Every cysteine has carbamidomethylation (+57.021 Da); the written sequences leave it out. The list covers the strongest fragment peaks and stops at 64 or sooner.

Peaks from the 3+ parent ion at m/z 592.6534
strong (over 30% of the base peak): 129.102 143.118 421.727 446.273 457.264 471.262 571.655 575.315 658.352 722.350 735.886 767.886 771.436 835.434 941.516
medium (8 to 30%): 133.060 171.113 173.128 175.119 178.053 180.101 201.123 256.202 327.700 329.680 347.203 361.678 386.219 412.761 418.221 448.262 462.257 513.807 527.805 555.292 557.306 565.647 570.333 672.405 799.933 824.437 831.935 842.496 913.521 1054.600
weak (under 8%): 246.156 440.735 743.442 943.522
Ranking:
1. LKGRDQGSVIM(+15.99)EVTAR (prob. 0.99)
Formula: C73H130N24O25S; Theoretical neutral mass: 1774.9360 Da; Precursor error: +1.4 ppm; Matched intensity: 68%; Bonds covered: 11 of 15; From protein: Vitellogenin-A1 (LOC108714181, A0A1L8GLM1); Residues: 224-239; Taxon: Xenopus laevis; Observed mass: 1774.938 Da; Order not fixed by the main ion series: G3-D5, Q6-S8
Fragment annotation: 722.350 y6 | 575.315 y5 | 658.352 y6-CH4SO | 471.262 b9^2 | 941.516 b9 | 767.886 y14^2 | 446.273 y4 | 835.434 y7 | 735.886 y14-CH4SO^2 | 771.436 y7-CH4SO | 421.727 b8^2 | 347.203 y3 | 527.805 b10^2 | 418.221 y7^2 | 913.521 a9 | 462.257 b9-H2O^2 | 175.119 y1 | 831.935 y15^2 | 799.933 y15-CH4SO^2 | 1054.600 b10 | 361.678 y6^2 | 329.680 y6-CH4SO^2 | 824.437 b8-H2O | 386.219 y7-CH4SO^2 | 570.333 b5 | 201.123 internal VT | 557.306 y5-H2O | 173.128 internal VT-CO | 246.156 y2

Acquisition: Sample species: Xenopus laevis. The proteins underwent trypsin digestion. The spectra were recorded on Q Exactive.